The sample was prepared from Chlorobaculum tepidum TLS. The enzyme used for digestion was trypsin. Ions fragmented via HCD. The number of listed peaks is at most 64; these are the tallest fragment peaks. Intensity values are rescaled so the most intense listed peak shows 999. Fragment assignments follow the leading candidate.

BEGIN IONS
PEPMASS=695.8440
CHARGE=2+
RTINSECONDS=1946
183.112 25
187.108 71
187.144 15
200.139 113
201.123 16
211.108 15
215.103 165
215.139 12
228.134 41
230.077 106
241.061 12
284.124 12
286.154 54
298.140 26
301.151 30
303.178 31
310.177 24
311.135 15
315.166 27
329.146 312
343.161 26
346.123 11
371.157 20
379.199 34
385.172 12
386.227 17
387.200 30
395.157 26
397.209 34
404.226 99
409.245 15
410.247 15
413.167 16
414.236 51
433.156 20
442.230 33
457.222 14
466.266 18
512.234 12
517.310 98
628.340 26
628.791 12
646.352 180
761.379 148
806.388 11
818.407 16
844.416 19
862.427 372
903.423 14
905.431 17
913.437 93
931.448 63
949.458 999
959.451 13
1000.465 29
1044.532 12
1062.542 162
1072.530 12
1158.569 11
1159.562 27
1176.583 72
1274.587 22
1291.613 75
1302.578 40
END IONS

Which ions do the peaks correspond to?
  303.18 y2+ +QR
  404.23 y3+ +T
  517.31 y4+ +L
  646.35 y5+ +E
  761.38 y6+ +D
  862.43 y7+ +T
  949.46 y8+ +S
  1062.54 y9+ +L
  1176.58 y10+ +N
  1291.61 y11+ +D
  215.10 b2+ +VD
  329.15 b3+ +N
  442.23 b4+ +L
  286.15 y2-NH3+
  387.20 y3-NH3+
  628.34 y5-H2O+
  844.42 y7-H2O+
  931.45 y8-H2O+
  1044.53 y9-H2O+
  1158.57 y10-H2O+
  1159.56 y10-NH3+
  1274.59 y11-NH3+
  311.14 b3-H2O+
  512.23 b5-NH3+
  187.11 a2+
  301.15 a3+
  414.24 a4+
  183.11 int. LS-H2O
  187.14 int. LT-CO
  200.14 int. NL-CO
  201.12 int. LS
  215.14 int. LT
  228.13 int. NL
  230.08 int. DN
  315.17 int. NLS
  343.16 int. DNL
  346.12 int. TDE
  433.16 int. STDE

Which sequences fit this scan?
VDNLSTDELTQR
Reliability: 0.99

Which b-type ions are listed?
b2, b3 and b4.

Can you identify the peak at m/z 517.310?
mz=517.310; ion=y4+; description=the last 4 residues (LTQR), charge 1+

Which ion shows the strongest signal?
The identity of the m/z 949.458 peak is y8+: the last 8 residues (STDELTQR), charge 1+.